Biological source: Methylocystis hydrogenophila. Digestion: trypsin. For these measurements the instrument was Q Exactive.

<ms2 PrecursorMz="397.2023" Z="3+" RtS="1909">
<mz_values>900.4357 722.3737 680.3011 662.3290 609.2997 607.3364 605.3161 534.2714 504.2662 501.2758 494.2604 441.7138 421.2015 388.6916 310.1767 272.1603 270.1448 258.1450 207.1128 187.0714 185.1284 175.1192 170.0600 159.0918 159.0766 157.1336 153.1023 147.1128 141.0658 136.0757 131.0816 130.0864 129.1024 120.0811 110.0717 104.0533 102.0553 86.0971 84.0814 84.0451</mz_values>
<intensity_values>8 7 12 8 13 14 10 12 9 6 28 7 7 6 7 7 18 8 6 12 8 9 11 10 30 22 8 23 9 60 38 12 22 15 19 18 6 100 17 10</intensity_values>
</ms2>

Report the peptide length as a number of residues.
11 residues long.

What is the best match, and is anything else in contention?
SALDTPTDLEK
Assignment confidence: confident

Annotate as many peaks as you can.
84.05  imm. E-H2O
84.08  imm. K-NH3
86.10  imm. L/I
102.06  imm. E
129.10  y1-H2O
130.09  y1-NH3
131.08  a2
141.07  b2-H2O
147.11  y1
159.08  b2
258.15  y2-H2O
272.16  b3
504.27  y4
605.32  y5
900.44  y8-H2O

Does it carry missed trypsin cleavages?
None were missed.

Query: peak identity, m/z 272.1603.
The ion observed at m/z 272.1603 is b3. It represents the first 3 residues (SAL), charge 1+.

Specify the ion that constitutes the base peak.
The ion observed at m/z 86.0971 is imm. L/I. It represents the immonium ion of leucine or isoleucine.